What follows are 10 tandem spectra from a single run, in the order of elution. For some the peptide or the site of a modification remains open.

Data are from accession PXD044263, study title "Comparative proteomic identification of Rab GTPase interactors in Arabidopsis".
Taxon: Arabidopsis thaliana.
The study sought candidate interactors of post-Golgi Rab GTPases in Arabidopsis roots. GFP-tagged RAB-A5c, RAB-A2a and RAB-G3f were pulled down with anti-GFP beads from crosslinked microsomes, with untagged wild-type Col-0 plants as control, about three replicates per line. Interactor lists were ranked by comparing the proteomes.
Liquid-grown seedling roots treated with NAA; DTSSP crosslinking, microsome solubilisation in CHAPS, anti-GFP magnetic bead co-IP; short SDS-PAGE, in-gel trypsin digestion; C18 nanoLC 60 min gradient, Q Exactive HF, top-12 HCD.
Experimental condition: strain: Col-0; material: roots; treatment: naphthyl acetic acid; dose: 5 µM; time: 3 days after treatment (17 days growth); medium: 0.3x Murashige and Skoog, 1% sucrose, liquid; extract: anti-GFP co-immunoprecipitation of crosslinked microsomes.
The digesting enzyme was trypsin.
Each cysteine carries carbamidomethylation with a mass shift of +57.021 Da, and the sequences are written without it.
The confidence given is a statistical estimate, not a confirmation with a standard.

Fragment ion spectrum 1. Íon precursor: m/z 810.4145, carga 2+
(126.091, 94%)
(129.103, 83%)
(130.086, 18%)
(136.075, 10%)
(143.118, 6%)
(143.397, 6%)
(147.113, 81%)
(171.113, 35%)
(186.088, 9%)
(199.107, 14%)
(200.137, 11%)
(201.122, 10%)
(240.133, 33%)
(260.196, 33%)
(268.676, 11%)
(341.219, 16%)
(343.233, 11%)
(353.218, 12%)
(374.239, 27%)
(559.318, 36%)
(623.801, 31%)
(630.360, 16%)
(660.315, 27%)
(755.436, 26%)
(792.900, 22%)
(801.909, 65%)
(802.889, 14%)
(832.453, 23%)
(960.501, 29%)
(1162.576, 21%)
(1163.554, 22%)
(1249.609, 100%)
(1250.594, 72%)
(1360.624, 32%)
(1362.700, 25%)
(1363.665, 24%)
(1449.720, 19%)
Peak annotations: 147.113 -> y1 +K, 260.196 -> y2 +I, 374.239 -> y3 +N, 559.318 -> y5 +NA, 630.360 -> y6 +A, 832.453 -> y8 +TT, 960.501 -> y9 +Q, 1162.576 -> y11 +SD, 1249.609 -> y12 +S, 1362.700 -> y13 +I, 1449.720 -> y14 +S, 171.113 -> b1 +[+42.0106]-K, 660.315 -> b6, 623.801 -> b12^2+, 1360.624 -> b13 +N, 129.103 -> y1-H2O, 130.086 -> y1-NH3, 240.133 -> b2-H2O, 353.218 -> b3-H2O, 143.118 -> a1, 343.233 -> a3, 801.909 -> prec-NH3^2+, 186.088 -> internal AN, 201.122 -> internal SI
Rank 1: [+42.0106]-KSISSDQTTANANIK 0.90
Monoisotopic mass: 1618.8162 Da; Cleavages seen: 11 of 14; Observed mass: 1618.814 Da

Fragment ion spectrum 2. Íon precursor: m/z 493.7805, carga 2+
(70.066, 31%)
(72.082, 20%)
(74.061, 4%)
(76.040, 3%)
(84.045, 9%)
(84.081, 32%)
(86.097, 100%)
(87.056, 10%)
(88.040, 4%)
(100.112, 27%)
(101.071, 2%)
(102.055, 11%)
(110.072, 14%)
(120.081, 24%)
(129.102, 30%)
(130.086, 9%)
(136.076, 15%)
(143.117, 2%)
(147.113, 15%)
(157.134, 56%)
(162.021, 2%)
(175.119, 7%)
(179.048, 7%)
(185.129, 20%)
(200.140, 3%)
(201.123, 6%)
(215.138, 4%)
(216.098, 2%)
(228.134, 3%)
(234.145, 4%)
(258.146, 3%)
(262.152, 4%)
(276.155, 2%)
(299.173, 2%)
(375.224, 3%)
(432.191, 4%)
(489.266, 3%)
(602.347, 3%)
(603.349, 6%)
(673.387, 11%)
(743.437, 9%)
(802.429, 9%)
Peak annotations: 147.113 -> y1 +K, 276.155 -> y2 +E, 375.224 -> y3 +V, 489.266 -> y4 +N, 602.347 -> y5 +L, 673.387 -> y6 +A, 802.429 -> y7 +E, 185.129 -> b2 +AL, 129.102 -> y1-H2O, 130.086 -> y1-NH3, 258.146 -> y2-H2O, 157.134 -> a2, 200.140 -> internal LN-CO, 228.134 -> internal LN, 299.173 -> internal ALN, 72.082 -> immonium V, 84.045 -> immonium E-H2O, 84.081 -> immonium K-NH3, 86.097 -> immonium L/I, 87.056 -> immonium N, 102.055 -> immonium E
Rank 1: ALEALNVEK 0.99
Monoisotopic mass: 985.5444 Da; Cleavages seen: 7 of 8; Observed mass: 985.546 Da

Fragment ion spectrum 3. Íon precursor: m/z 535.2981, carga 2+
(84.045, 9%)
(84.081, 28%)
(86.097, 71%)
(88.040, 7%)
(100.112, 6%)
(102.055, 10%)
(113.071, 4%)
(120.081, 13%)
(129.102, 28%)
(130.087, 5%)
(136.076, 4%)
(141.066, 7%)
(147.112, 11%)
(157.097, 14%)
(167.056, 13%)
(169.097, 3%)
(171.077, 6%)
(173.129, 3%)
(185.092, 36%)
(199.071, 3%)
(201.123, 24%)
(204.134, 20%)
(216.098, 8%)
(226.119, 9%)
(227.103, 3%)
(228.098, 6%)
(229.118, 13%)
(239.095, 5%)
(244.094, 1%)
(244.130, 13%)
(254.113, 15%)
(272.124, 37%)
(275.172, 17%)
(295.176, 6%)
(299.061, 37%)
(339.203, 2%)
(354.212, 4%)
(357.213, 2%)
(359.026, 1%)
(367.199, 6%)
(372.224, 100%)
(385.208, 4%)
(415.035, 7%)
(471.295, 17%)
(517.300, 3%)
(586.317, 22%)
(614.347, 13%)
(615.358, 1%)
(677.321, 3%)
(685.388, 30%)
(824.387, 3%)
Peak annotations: 147.112 -> y1 +K, 204.134 -> y2 +G, 275.172 -> y3 +A, 372.224 -> y4 +P, 471.295 -> y5 +V, 586.317 -> y6 +D, 685.388 -> y7 +V, 185.092 -> b2 +[+26.0157]-TG, 272.124 -> b3 +S, 385.208 -> b4 +I, 129.102 -> y1-H2O, 130.087 -> y1-NH3, 354.212 -> y4-H2O, 254.113 -> b3-H2O, 367.199 -> b4-H2O, 157.097 -> a2, 244.130 -> a3, 357.213 -> a4, 169.097 -> internal PA, 173.129 -> internal SI-CO, 201.123 -> internal SI, 226.119 -> internal PAG, 84.081 -> immonium K-NH3, 86.097 -> immonium L/I, 88.040 -> immonium D
Rank 1: [+26.0157]-TGSIVDVPAGK 0.85
Monoisotopic mass: 1068.5815 Da; Cleavages seen: 9 of 10; Observed mass: 1068.582 Da

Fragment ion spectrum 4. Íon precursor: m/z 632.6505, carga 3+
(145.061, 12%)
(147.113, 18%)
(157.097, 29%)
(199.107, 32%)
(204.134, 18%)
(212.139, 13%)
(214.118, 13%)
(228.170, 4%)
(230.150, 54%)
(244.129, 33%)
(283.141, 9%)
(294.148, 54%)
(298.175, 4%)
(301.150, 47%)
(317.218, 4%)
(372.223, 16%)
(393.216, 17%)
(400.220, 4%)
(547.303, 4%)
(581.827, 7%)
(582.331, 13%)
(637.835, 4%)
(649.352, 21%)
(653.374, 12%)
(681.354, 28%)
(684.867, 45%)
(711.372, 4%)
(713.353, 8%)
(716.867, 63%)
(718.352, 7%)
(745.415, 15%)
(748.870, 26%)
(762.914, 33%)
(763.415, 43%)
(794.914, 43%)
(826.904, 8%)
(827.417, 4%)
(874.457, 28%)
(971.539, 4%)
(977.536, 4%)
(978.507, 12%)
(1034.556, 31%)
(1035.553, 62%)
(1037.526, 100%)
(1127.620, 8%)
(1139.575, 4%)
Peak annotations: 147.113 -> y1 +K, 294.148 -> y2 +M[+15.9949], 393.216 -> y3 +V, 713.353 -> y12^2+, 748.870 -> y13^2+ +A, 826.904 -> y15^2+ +GV, 145.061 -> b2 +SG, 244.129 -> b3 +V, 301.150 -> b4 +G, 400.220 -> b5 +V, 230.150 -> y2-CH4SO, 681.354 -> y12-CH4SO^2+, 716.867 -> y13-CH4SO^2+, 794.914 -> y15-CH4SO^2+, 283.141 -> b4-H2O, 372.223 -> a5, 214.118 -> internal GVG
Rank 1: SGVGVASM[+31.9898]GVMRPELVM[+15.9949]K 0.25; alternatively SGVGVASMGVM[+31.9898]RPELVM[+15.9949]K 0.10
Observed mass: 1894.930 Da

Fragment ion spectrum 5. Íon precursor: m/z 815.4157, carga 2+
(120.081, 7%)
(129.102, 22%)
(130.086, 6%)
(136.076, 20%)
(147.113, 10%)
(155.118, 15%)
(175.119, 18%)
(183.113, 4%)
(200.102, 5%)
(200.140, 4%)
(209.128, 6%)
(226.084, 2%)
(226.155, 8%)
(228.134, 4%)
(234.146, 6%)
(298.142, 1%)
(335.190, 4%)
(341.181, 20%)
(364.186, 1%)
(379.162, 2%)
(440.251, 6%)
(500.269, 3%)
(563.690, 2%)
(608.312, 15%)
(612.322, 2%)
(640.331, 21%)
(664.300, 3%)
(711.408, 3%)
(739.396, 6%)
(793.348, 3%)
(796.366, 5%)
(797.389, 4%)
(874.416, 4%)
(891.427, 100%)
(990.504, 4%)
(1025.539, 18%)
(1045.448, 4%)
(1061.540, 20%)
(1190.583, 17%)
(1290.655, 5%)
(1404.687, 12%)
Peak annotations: 175.119 -> y1 +R, 608.312 -> y5, 891.427 -> y8 +PGE, 990.504 -> y9 +V, 1061.540 -> y10 +A, 1190.583 -> y11 +E, 1404.687 -> y13 +DV, 226.155 -> b2 +[+26.0157]-AK, 341.181 -> b3 +D, 440.251 -> b4 +V, 640.331 -> b6 +EA, 739.396 -> b7 +V, 874.416 -> y8-NH3, 209.128 -> b2-NH3, 711.408 -> a7, 120.081 -> immonium F
Rank 1: [+26.0157]-AKDVEAVPGEGFQTR 0.80
Observed mass: 1628.817 Da

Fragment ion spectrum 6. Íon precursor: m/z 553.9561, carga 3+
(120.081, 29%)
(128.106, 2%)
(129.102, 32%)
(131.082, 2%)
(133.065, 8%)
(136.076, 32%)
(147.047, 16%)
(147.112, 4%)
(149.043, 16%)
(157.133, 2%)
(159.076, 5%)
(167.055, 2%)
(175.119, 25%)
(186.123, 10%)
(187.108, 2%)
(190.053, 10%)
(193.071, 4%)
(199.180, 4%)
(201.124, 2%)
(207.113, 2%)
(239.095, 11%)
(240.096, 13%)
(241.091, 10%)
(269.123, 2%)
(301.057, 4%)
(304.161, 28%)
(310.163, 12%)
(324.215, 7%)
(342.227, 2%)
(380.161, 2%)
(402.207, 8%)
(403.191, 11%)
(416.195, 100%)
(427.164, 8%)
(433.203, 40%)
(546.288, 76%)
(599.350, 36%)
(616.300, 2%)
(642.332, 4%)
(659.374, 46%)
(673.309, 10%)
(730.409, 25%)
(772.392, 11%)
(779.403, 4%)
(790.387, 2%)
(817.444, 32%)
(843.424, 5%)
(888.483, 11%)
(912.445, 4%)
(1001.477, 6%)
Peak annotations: 175.119 -> y1 +R, 304.161 -> y2 +E, 433.203 -> y3 +E, 546.288 -> y4 +L, 659.374 -> y5 +L, 730.409 -> y6 +A, 817.444 -> y7 +S, 888.483 -> y8 +A, 186.123 -> b2 +GK, 616.300 -> b6, 673.309 -> b7 +G, 772.392 -> b8 +V, 843.424 -> b9 +A, 1001.477 -> b11 +SA, 912.445 -> b10-H2O, 131.082 -> internal AS-CO, 159.076 -> internal AS
Rank 1: GKIDSN[+0.9840]GVASALLEER 0.90
Monoisotopic mass: 1658.8475 Da; Cleavages seen: 11 of 15; Observed mass: 1658.846 Da

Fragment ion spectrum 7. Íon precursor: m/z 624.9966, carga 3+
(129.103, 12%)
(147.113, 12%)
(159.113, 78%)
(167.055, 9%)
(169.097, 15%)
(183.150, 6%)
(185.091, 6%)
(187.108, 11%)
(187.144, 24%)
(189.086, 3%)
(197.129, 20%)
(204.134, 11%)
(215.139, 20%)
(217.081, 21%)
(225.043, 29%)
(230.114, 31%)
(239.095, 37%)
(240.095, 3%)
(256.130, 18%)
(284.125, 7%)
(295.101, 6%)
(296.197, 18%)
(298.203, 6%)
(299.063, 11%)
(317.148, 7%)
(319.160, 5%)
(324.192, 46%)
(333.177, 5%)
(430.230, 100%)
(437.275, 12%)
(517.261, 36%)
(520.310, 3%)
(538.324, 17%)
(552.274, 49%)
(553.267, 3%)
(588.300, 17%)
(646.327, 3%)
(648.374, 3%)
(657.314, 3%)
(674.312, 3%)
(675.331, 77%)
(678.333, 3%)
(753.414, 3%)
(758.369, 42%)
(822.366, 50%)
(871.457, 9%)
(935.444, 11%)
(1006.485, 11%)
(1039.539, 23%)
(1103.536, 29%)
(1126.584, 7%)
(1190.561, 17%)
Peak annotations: 147.113 -> y1 +K, 333.177 -> y3 +GQ[+0.9840], 430.230 -> y4 +P, 517.261 -> y5 +S, 588.300 -> y6 +A, 675.331 -> y7 +S, 822.366 -> y8 +M[+15.9949], 935.444 -> y9 +I, 1006.485 -> y10 +A, 1103.536 -> y11 +P, 552.274 -> y11^2+, 1190.561 -> y12 +S, 129.103 -> y1-H2O, 657.314 -> y7-H2O, 871.457 -> y9-CH4SO, 1039.539 -> y11-CH4SO, 758.369 -> y15-NH3^2+, 324.192 -> b3-NH3, 437.275 -> b4-NH3, 538.324 -> b5-NH3, 753.414 -> b7-NH3, 169.097 -> internal PA, 185.091 -> internal SP, 187.144 -> internal LT-CO, 197.129 -> internal LT-H2O, 215.139 -> internal LT, 230.114 -> internal TQ, 256.130 -> internal SPA, 284.125 -> internal PGQ[+0.9840], 317.148 -> internal TQS
Rank 1: QIVLTQSPAIM[+15.9949]SASPGQ[+0.9840]K 0.95
Monoisotopic mass: 1871.9663 Da; Cleavages seen: 11 of 17; Observed mass: 1871.968 Da

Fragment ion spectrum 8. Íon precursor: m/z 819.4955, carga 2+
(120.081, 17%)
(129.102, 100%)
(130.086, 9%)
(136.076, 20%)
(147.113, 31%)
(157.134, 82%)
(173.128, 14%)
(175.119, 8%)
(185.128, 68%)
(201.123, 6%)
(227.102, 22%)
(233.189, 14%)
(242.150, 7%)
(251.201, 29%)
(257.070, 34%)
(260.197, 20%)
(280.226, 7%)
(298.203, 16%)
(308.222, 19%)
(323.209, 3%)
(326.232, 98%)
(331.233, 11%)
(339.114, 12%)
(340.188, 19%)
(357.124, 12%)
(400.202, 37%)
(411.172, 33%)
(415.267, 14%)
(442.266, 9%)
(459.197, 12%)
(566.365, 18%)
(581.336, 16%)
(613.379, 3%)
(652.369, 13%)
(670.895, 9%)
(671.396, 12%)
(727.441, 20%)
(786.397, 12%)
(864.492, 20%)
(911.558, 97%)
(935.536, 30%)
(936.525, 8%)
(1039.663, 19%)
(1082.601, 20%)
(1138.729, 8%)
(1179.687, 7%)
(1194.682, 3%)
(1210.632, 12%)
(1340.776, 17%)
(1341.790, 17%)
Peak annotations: 147.113 -> y1 +K, 260.197 -> y2 +L, 331.233 -> y3 +A, 911.558 -> y8, 1039.663 -> y9 +K, 1138.729 -> y10 +V, 613.379 -> y11^2+ +S, 1340.776 -> y12 +N[+0.9840], 670.895 -> y12^2+, 185.128 -> b2 +AI, 727.441 -> b7, 1179.687 -> b11, 129.102 -> y1-H2O, 130.086 -> y1-NH3, 442.266 -> y4-NH3, 581.336 -> b6-H2O, 935.536 -> b9-H2O, 157.134 -> a2, 340.188 -> internal PEL, 652.369 -> internal PELLQA, 671.396 -> y12^2+ iso1, 1341.790 -> y12 iso1
Rank 1: AILN[+0.9840]SVKPELLQALK 0.98
Monoisotopic mass: 1636.9764 Da; Cleavages seen: 10 of 14; Protein match: ATP synthase subunit alpha, mitochondrial (ATPA, P92549); Observed mass: 1636.976 Da

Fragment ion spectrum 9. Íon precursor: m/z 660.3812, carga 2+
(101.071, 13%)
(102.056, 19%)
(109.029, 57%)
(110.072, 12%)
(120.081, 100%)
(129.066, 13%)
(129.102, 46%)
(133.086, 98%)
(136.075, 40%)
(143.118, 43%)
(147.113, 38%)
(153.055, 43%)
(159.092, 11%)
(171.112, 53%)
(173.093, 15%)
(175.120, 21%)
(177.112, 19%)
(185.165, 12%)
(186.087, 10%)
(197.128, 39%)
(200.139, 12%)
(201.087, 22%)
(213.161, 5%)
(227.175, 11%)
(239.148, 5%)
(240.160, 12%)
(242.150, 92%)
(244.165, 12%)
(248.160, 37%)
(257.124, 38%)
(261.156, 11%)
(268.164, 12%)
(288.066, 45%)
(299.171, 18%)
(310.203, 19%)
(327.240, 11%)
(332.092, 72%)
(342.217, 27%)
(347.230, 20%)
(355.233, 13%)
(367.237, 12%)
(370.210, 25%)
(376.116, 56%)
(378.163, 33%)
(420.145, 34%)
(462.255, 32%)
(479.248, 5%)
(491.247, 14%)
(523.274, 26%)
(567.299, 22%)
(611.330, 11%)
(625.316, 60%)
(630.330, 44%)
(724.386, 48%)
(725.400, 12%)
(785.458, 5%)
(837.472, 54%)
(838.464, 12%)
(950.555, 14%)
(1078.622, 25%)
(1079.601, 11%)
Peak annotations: 147.113 -> y1 +K, 248.160 -> y2 +T, 347.230 -> y3 +V, 462.255 -> y4 +D, 625.316 -> y5 +Y, 724.386 -> y6 +V, 837.472 -> y7 +L, 950.555 -> y8 +L, 1078.622 -> y10 +GA, 129.066 -> b2 +GA, 242.150 -> b3 +L, 299.171 -> b4 +G, 370.210 -> b5 +A, 129.102 -> y1-H2O, 101.071 -> a2, 355.233 -> internal LGAL, 378.163 -> internal VYD, 491.247 -> internal LVYD, 136.075 -> immonium Y
Rank 1: GALGALLVYDVTK 0.99
Monoisotopic mass: 1318.7497 Da; Cleavages seen: 11 of 12; Observed mass: 1318.748 Da

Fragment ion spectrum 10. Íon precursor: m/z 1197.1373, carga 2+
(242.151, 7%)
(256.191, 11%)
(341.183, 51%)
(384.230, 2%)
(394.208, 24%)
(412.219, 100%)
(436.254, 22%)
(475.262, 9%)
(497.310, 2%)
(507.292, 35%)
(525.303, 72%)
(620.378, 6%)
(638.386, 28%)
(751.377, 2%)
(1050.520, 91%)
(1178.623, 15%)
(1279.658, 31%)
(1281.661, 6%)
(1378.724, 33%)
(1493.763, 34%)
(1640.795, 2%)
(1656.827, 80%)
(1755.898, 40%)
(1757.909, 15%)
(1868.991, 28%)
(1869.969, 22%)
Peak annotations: 475.262 -> y4, 751.377 -> y6 +FE, 1050.520 -> y9 +PTT, 1178.623 -> y10 +K, 1279.658 -> y11 +T, 1378.724 -> y12 +V, 1493.763 -> y13 +D, 1656.827 -> y14 +Y, 1755.898 -> y15 +V, 1868.991 -> y16 +L, 341.183 -> b4, 412.219 -> b5 +A, 525.303 -> b6 +L, 638.386 -> b7 +L, 394.208 -> b5-H2O, 507.292 -> b6-H2O, 620.378 -> b7-H2O, 497.310 -> a6, 242.151 -> internal ALG
Rank 1: [+42.0106]-GALGALLVYDVTKPTTFENVSR 0.40
Observed mass: 2392.260 Da